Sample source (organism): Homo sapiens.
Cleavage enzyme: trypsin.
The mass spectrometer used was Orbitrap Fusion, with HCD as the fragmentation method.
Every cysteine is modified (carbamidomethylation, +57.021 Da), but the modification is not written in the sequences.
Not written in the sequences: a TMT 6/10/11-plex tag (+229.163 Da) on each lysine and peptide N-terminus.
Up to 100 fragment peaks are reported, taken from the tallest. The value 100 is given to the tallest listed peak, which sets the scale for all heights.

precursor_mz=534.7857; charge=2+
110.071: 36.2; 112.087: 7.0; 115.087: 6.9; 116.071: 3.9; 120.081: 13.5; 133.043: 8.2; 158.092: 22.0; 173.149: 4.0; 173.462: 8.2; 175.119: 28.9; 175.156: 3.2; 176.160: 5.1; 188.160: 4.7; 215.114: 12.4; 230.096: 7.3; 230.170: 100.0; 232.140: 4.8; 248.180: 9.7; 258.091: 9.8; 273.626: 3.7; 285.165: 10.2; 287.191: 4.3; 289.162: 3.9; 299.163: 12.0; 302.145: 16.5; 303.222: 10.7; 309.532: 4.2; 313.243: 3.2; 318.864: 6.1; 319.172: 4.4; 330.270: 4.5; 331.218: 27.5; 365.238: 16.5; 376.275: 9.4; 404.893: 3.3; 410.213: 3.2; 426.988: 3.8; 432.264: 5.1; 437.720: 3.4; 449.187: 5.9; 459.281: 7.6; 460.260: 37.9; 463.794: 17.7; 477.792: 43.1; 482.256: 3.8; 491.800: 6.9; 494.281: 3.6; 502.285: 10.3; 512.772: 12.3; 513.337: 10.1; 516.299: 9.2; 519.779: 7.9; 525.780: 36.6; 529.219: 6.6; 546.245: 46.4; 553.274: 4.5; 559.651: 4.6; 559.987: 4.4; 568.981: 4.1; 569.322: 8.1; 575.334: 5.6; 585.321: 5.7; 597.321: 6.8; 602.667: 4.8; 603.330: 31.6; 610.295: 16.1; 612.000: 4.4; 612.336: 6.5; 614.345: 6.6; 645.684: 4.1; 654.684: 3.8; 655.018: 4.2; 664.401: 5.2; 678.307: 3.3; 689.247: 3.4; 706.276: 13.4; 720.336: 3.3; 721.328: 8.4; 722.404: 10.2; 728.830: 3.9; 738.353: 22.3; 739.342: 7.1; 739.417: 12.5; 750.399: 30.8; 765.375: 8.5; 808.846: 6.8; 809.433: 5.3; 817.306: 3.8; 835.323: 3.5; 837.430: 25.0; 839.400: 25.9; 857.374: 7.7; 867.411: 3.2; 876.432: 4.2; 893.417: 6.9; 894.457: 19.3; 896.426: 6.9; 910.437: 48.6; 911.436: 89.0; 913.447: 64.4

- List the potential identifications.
  TQGSFSGR
Confidence: 99%

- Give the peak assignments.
  230.170 whole tag
525.780 precursor-H2O^2
603.330 b4
750.399 b5
175.119 y1
331.218 b1
837.430 b6
738.353 y7
158.092 y1-NH3
894.457 b7
302.145 y3-NH3
610.295 y6
120.081 imm F
215.114 y2-NH3
303.222 a1
722.404 a5
516.299 b3
721.328 y7-NH3
459.281 b2
112.087 imm R-NH3
585.321 b4-H2O
575.334 a4
809.433 a6
232.140 y2
553.274 y5
319.172 y3
720.336 y7-H2O